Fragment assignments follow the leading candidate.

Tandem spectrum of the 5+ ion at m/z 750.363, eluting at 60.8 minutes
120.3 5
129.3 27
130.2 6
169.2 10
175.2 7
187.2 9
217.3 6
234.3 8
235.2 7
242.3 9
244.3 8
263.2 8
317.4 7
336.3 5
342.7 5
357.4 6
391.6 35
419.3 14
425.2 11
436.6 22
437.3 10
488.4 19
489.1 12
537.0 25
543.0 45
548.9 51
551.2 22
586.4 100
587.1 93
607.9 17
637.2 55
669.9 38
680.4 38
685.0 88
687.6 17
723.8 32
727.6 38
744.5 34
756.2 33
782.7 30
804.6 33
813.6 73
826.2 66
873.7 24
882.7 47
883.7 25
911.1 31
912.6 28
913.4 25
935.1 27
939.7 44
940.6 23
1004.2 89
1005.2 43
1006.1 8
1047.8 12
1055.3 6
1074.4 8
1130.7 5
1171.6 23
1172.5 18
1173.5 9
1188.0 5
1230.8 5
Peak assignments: imm(F) (120.3), y1 (175.2), b2 (242.3), y3 (317.4), y6++ (342.7), b3 (357.4), b4 or y9++ (488.4), y11++ (586.4), b18+++ (669.9), y13++ (687.6), y15++ (744.5), b13++ (782.7), b14++ or b23+++ (826.2), b15++ (882.7), b16++ (911.1), b17++ (939.7), b18++ (1004.2), b19++ (1047.8), y10 (1074.4), y11 (1171.6), y11 13C (1172.5), b22++ (1188.0)
Top candidate: LKDMELAHRELLNSLGGESS[Phospho]GGTTPVGSFHTEAAR - 50%; LKDMELAHRELLNSLGGES[Phospho]SGGTTPVGSFHTEAAR - 35%; LKDMELAHRELLNSLGGESSGGTT[Phospho]PVGSFHTEAAR - 5%
From protein: Rho guanine nucleotide exchange factor 11 (Arhgef11, Q68FM7) | Position in protein: 1469-1503 | Neutral mass: 3746.779 Da

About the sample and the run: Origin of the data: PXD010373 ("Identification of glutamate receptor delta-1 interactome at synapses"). The sample comes from Mus musculus. Experimental condition: strain: Swiss; material: brain synaptic membrane fraction; time: postnatal day 15; extract: immunoprecipitation, on-bead tryptic digest. Proteolysis: trypsin. Instrument used: Orbitrap Fusion Lumos. Fragmentation used: HCD. MS2 resolution: low (0.5 m/z tolerance).